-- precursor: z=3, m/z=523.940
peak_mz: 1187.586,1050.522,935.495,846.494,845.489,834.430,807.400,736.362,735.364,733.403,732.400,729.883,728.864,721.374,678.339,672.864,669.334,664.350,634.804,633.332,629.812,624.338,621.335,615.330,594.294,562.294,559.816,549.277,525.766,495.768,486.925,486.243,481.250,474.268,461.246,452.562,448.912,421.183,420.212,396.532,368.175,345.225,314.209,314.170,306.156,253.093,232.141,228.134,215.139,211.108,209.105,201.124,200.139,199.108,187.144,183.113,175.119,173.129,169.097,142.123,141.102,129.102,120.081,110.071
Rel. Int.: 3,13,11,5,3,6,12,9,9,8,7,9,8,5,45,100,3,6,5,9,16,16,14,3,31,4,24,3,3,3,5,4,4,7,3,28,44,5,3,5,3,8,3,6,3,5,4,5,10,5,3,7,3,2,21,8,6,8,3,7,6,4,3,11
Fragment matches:
* 110.071 = immonium H
* 120.081 = immonium F
* 175.119 = y1
* 187.144 = a2
* 215.139 = b2
* 232.141 = y2
* 306.156 = int(PAH)
* 345.225 = y3
* 420.212 = y11³⁺
* 421.183 = int(PAHD)
* 452.562 = y12³⁺
* 474.268 = y4
* 486.243 = y13³⁺
* 525.766 = y9²⁺
* 549.277 = int(PAHDK)
* 594.294 = y10²⁺
* 621.335 = y5
* 629.812 = y11²⁺
* 669.334 = y12-H2O²⁺
* 678.339 = y12²⁺
* 728.864 = y13²⁺
* 736.362 = y6
* 807.400 = y7
* 935.495 = y8
* 1050.522 = y9
* 1187.586 = y10
Candidates, best first:
1. ITPAHDKADFEIGR, probability 0.99
Modified residues: none
Chemical formula: C69H108N20O22
Explained intensity: 44%
Cleavages seen: 13 of 13
Organism: Akkermansia muciniphila
Residues the ladder does not order: none
Likely also present: SIIVATGASAR (2+), giving b2 201.124, b3 314.209, y5 461.246, y6 562.294, y7 633.332, y8 732.400, y9 845.489

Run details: Taxon: Akkermansia muciniphila ATCC BAA-835. Experimental condition: strain: MucT (ATCC BAA-835); material: cells; medium: basal medium; treatment: vehicle control; time: 12 h. Enzyme: trypsin. Acquisition: HCD on Orbitrap Exploris 480.